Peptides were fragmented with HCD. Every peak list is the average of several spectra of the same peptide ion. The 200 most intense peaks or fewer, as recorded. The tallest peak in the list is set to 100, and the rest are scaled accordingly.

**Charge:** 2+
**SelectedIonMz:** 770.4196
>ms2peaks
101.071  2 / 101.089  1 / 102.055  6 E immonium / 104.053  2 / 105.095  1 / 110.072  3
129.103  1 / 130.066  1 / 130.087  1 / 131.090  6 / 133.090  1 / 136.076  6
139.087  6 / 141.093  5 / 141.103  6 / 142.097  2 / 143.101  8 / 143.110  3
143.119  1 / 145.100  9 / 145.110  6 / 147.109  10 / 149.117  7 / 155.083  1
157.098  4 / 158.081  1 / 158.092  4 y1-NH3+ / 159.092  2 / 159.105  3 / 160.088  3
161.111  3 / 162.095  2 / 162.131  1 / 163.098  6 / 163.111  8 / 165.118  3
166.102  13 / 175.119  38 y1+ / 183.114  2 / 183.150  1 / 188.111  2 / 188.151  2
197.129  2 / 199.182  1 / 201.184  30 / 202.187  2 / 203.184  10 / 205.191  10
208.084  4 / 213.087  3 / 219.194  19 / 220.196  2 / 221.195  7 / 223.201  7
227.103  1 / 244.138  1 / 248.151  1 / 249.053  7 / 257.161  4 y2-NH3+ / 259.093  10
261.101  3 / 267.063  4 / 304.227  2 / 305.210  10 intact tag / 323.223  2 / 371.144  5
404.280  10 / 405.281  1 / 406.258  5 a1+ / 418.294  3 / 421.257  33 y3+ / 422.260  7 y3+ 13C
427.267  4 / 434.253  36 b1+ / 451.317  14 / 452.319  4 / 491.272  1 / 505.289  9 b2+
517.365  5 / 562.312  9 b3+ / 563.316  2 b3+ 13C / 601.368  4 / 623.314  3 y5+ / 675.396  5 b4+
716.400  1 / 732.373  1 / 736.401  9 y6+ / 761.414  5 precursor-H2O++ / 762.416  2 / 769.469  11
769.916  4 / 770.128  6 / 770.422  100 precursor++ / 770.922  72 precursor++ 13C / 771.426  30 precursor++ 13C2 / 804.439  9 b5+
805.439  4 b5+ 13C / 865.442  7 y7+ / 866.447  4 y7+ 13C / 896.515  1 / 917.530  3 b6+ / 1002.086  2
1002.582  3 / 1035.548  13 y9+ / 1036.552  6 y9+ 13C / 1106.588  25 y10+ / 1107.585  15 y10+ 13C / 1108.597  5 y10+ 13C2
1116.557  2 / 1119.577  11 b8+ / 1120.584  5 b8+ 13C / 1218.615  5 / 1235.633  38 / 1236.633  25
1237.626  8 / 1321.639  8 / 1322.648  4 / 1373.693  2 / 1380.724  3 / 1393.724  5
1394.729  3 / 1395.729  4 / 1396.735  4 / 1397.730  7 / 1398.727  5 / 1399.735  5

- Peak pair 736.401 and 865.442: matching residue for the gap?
  The step is 129.041; glutamate (E) has residue mass 129.043 and matches it.

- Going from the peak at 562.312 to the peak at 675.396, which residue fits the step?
  Observed difference: 113.084. Matching residue: leucine or isoleucine (L/I). Residue mass: 113.084.

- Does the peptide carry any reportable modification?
  Yes: an iTRAQ 8-plex tag on the N-terminus.

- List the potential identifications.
  [+304.2054]-EAGIELSDFVR (99%)